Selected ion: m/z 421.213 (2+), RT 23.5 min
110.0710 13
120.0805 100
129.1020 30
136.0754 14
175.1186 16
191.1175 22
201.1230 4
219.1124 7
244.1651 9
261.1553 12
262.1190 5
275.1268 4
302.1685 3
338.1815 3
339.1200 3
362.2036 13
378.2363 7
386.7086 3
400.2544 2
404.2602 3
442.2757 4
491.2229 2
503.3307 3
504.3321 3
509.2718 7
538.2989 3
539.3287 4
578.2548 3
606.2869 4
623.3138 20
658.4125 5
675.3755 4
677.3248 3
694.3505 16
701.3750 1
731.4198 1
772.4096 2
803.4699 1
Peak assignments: 120.0805 is immonium F, 129.1020 is y1-18, 191.1175 is a2, 219.1124 is b2, 261.1553 is y3, 262.1190 is NF internal, 362.2036 is y4, 509.2718 is y5, 606.2869 is y6-17, 623.3138 is y6, 677.3248 is y7-17, 694.3505 is y7
Call: FANFTGGK [high, 99%]
PTMs: none
Formula: C39H56N10O11
Share of listed intensity explained: 66%
Cleavages seen: 5 of 7
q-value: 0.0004
Protein match: Ubiquitin carboxyl-terminal hydrolase 42 (USP42, Q9H9J4)
Protein positions: 320-327
Observed mass: 840.411 Da

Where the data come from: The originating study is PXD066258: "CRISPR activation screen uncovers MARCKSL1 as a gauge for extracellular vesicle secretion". Derived from Homo sapiens. Proteins were subjected to digestion with trypsin. Fragmentation used: HCD.